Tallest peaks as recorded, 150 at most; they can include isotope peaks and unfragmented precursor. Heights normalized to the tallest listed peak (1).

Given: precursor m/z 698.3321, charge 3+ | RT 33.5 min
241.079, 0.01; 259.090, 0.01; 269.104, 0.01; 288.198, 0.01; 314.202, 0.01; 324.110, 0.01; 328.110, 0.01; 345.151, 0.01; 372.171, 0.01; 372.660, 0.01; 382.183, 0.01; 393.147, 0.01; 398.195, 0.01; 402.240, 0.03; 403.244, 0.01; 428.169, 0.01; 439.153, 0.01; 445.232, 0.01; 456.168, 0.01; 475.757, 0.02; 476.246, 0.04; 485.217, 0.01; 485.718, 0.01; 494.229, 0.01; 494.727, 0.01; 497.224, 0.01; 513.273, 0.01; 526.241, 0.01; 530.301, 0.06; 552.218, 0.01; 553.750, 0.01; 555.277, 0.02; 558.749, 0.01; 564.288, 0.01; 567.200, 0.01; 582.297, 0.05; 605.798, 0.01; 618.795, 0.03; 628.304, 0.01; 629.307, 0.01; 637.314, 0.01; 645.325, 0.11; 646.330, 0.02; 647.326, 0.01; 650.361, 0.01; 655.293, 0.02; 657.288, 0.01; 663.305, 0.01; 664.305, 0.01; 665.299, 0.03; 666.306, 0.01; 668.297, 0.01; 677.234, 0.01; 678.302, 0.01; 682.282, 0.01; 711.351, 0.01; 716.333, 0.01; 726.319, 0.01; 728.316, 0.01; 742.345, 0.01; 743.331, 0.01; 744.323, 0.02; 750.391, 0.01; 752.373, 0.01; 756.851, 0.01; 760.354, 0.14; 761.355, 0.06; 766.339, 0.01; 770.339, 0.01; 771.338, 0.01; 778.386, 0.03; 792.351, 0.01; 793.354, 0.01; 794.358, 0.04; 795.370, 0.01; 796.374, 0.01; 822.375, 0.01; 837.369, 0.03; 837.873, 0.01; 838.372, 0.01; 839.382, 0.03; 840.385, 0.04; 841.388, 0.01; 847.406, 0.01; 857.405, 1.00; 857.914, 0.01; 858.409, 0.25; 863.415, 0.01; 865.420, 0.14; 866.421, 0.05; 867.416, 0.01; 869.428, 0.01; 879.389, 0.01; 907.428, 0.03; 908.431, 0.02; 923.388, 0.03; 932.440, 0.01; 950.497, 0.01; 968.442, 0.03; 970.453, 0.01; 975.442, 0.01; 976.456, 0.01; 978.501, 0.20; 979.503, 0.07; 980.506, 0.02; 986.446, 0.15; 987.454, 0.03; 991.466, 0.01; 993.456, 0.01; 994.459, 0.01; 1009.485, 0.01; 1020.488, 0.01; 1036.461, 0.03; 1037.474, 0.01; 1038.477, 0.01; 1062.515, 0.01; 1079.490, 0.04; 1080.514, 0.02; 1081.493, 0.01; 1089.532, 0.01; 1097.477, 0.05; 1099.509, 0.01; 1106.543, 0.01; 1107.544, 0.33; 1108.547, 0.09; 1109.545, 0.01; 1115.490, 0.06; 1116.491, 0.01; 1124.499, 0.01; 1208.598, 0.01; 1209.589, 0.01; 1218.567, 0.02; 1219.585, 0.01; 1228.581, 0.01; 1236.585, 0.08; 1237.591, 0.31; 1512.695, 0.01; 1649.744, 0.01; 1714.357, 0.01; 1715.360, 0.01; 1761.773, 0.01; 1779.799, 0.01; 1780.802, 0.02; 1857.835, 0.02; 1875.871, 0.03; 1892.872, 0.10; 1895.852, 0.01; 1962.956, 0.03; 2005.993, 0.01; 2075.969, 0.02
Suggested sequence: SLLMHPDALEEPDDQNRI
Confidence: secure
Mods: none
Calculated monoisotopic mass: 2091.9895 Da
Precursor error: -7.2 ppm
Intensity explained: 74%
Backbone bonds with an ion: 12 of 17
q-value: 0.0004
Protein match: Low affinity immunoglobulin gamma Fc region receptor II-b (FCGR2B, P31994)
Protein positions: 293-310
Organism: Homo sapiens
Measured neutral mass: 2091.974 Da
Residues the ladder does not order: S1-L2, M4-H5, P6-A8, R17-I18
Marked peaks: y7 (857.405), b10 (1107.544), y7 13C (858.409), b9 (978.501), y8 (986.446), b8 (865.420), y6 (760.354), y5 (645.325), y16 (1892.872), b10 13C (1108.547), b11 (1236.585), b9 13C (979.503), y4 (530.301), y9 (1115.490), y6 13C (761.355), b8 13C (866.421), b5 (582.297), y9-18 (1097.477), y7-17 (840.385), y3 (402.240), y8 13C (987.454), b15-18(2+) (837.369), b11(2+) (618.795), y8-18 (968.442), b9 13C2 (980.506), y15 13C (1780.802), int(PDALEE) (655.293), b11-18 (1218.567), y5 13C (646.330), b8-18 (847.406), b10-18 (1089.532), b8 13C2 (867.416), int(PDDQNR) (726.319), a9 (950.497), y7-17 13C (841.388), y9 13C (1116.491), int(PDALE) (526.241), y15 (1779.799), int(LMH) (382.183), b11-18 13C (1219.585), y4-17 (513.273), y6-17 (743.331), b3 (314.202), int(PDDQ) (456.168), y3 13C (403.244), int(PDD) (328.110), y15-18 (1761.773), y2 (288.198), a11 (1208.598), y5-17 (628.304), int(EE) (259.090), int(EE-18) (241.079), b5-18 (564.288), y6-17(2+) (372.171), y8-17(2+) (485.217), int(MH) (269.104), b10 13C2 (1109.545), b15-18(2+) 13C (837.873), y10 (1228.581), y5 13C2 (647.326), y6-18 (742.345)

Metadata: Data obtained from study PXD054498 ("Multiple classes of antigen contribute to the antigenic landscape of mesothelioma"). Species sampled: Homo sapiens. Sample conditions: material: pleural effusion cells; clinical group: epithelioid malignant pleural mesothelioma; extract: HLA class I peptides (W6/32 immunoprecipitation). Digestion: none; peptides measured without protease treatment. MS/MS acquired on Bruker Daltonics timsTOF series.